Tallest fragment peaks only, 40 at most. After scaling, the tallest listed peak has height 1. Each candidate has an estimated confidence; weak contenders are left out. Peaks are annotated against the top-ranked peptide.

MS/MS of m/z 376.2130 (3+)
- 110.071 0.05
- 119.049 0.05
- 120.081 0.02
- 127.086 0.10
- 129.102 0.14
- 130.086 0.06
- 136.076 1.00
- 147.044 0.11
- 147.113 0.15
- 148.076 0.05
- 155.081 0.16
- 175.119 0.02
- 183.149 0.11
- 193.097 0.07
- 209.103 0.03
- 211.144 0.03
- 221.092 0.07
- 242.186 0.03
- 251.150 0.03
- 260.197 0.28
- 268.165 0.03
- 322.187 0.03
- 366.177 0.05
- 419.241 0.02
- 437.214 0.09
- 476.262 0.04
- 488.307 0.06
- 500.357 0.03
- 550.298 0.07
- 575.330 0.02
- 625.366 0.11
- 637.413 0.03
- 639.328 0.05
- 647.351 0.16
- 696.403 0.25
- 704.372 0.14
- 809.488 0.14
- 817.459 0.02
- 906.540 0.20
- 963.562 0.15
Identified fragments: y1 147.113, y2 260.197, y4 488.307, y5 625.366, y6 696.403, y7 809.488, y8 906.540, y9 963.562, b2 221.092, b6 639.328, y1-H2O 129.102, y1-NH3 130.086, y2-H2O 242.186, a2 193.097, int(GP-CO) 127.086, int(GP) 155.081, int(PI-CO) 183.149, int(AH) 209.103, int(PI) 211.144, int(HI) 251.150, int(GPI) 268.165, int(IAH) 322.187, int(HID) 366.177, int(PIAH) 419.241, int(AHID) 437.214, int(PIAHID) 647.351, H immonium 110.071, Y immonium 136.076
Proposed sequence: YGPIAHIDLK, firm
Modified residues: none
Formula: C53H83N13O14
Mass error: -1.0 ppm
Intensity explained: 86%
Cleavages seen: 8 of 9
Residues the ladder does not order: I7-D8

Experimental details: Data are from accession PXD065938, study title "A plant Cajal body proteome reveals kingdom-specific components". Sample source (organism): Nicotiana benthamiana. Formaldehyde-fixed leaves; FANS then FAPS of CoilinA-GFP particles, ultracentrifugation; or TurboID biotin labelling with streptavidin enrichment. SDS-PAGE in-gel digestion, C18 StageTips; nanoLC-MS/MS on Exploris 480 (top20 HCD) or Q Exactive HF (top7). The digestion used trypsin. Processing: isotope clusters collapsed and converted to charge 1; other peaks left as measured.